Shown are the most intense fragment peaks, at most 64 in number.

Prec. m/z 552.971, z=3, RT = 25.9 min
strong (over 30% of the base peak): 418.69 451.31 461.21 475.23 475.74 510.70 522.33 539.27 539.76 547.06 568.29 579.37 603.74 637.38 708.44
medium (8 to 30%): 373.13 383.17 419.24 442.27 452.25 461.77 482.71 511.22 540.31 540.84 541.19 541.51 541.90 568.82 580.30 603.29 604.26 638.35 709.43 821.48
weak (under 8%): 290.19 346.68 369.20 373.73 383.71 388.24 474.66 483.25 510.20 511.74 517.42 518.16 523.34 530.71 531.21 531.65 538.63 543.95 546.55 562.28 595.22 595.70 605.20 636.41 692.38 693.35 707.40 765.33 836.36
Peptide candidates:
1) [TMTpro]-HYC[Carbamidomethyl]AIADAK[TMTpro] - 99%
Mods: a TMTpro tag on the N-terminus, carbamidomethylation on C3 and a TMTpro tag on K9 | Molecular formula: C61[13C]14H119N15[15N]4O20S | Calculated monoisotopic mass: 1655.8951 Da | Cleavages seen: 7 of 8 | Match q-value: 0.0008 | Source protein: 1-phosphatidylinositol 4,5-bisphosphate phosphodiesterase gamma-2 (PLCG2, P16885) | Location: 494-502 | Protein's organism: Homo sapiens | Residues the ladder does not order: Y2-C3
Interpreted peaks: 383.17 b3 2+, 418.69 b4 2+, 442.27 b1, 451.31 y1, 452.25 y1 iso1, 475.23 b5 2+, 510.70 b6 2+, 522.33 y2, 523.34 y2 iso1, 547.06 p-H2O 3+, 568.29 b7 2+, 603.74 b8 2+, 637.38 y3, 638.35 y3 iso1, 708.44 y4, 709.43 y4 iso1, 765.33 b3, 821.48 y5, 836.36 b4

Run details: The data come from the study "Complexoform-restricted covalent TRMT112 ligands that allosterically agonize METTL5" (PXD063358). The origin of the sample is Homo sapiens. Experimental condition: strain: Ramos; material: cells; extract: streptavidin enrichment of probe-labelled proteins (protein-directed ABPP); method: TMT multiplex, MS3, Orbitrap; multiplexed conditions: DMSO or competitors FWG-1A, FWG-1B, FWG-2A, FWG-2B (50 µM, 3 h) followed by alkyne probes FWG-3A, FWG-3B, FWG-4A, FWG-4B (10 µM, 1 h); fraction: 07. Protease: trypsin. Fragmentation mode: CID. Fragment m/z values are accurate only to about 0.5.